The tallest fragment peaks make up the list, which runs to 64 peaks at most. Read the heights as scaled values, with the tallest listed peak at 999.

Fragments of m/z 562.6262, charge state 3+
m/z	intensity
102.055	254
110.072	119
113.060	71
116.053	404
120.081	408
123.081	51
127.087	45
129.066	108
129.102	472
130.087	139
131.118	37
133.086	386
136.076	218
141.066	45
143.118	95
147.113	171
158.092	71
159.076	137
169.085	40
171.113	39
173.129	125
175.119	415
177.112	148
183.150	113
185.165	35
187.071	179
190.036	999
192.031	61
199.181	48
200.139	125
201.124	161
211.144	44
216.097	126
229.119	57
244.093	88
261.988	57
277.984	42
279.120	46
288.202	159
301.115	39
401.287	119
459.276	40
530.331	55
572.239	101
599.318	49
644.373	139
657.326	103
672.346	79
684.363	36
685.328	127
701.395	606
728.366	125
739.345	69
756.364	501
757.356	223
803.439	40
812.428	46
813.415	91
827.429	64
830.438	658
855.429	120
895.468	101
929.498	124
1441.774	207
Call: NEGRDLAVEGNEIIR selected as M+1
Confidence in the match: fairly confident
Mods: none
Formula: C69H117N23O26
Monoisotopic mass: 1683.8540 Da
Explained intensity: 41%
Neutral mass: 1684.857 Da (M+1 peak)
Stretches of unproven order: N1-E2, R4-D5
Peak assignments: 102.055 -> Imm-E, 158.092 -> y1-NH3+, 175.119 -> y1+, 216.097 -> a2+, 244.093 -> b2+, 288.202 -> y2+, 301.115 -> b3+, 401.287 -> y3+, 530.331 -> y4+, 572.239 -> b5+, 644.373 -> y5+, 684.363 -> y6-NH3+, 685.328 -> b6+, 701.395 -> y6+, 728.366 -> a7+, 756.364 -> b7+, 812.428 -> y7-H2O+, 813.415 -> y7-NH3+, 830.438 -> y7+, 855.429 -> b8+, 929.498 -> y8+, 1441.774 -> y13+

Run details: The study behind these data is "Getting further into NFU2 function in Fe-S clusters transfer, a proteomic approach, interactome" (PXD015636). The sample under study is from Arabidopsis thaliana. Experimental condition: material: aerial tissues of seedlings; time: 2 weeks old; extract: anti-GFP co-immunoprecipitation after formaldehyde crosslinking. Protease used: trypsin. The mass spectrometer was Q Exactive. Note that fragments of known charge are reported as if singly charged.